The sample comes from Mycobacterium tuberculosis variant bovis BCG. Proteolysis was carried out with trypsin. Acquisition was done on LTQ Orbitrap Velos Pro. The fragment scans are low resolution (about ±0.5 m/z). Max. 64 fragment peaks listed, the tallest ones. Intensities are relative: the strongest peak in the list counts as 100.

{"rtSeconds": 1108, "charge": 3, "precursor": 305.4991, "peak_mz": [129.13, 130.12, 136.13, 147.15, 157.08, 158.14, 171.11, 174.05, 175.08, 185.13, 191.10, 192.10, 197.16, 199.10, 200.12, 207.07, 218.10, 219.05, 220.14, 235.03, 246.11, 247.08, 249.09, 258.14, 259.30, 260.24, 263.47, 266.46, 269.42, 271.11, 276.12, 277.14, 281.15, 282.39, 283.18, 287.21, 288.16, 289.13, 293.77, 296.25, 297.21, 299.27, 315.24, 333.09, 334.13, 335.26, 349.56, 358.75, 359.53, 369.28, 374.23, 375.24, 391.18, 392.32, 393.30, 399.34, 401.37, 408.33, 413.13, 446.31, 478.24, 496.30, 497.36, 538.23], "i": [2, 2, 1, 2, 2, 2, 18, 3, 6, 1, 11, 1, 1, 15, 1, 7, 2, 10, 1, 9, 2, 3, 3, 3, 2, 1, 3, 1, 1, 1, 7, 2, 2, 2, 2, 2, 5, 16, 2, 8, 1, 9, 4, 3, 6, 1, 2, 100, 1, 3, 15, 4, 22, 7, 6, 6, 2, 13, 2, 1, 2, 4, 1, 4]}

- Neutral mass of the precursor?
  913.475 Da, which is the difference m/z − 1.00728 multiplied by 3.

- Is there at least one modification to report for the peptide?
  None to report.

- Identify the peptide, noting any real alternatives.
  VVSPYGHR
Chance of being right: 99%

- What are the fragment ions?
  y1 +R = 175.08 | y3 +GH = 369.28 | y5(2+) +PY = 315.24 | y6(2+) +S = 358.75 | y7(2+) +V = 408.33 | b2 +VV = 199.10 | a2 = 171.11

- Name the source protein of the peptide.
  Iron-dependent extradiol dioxygenase (hsaC, P9WNW7), residues 128 to 135.

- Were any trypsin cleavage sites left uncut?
  It has none.

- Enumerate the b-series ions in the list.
  b2.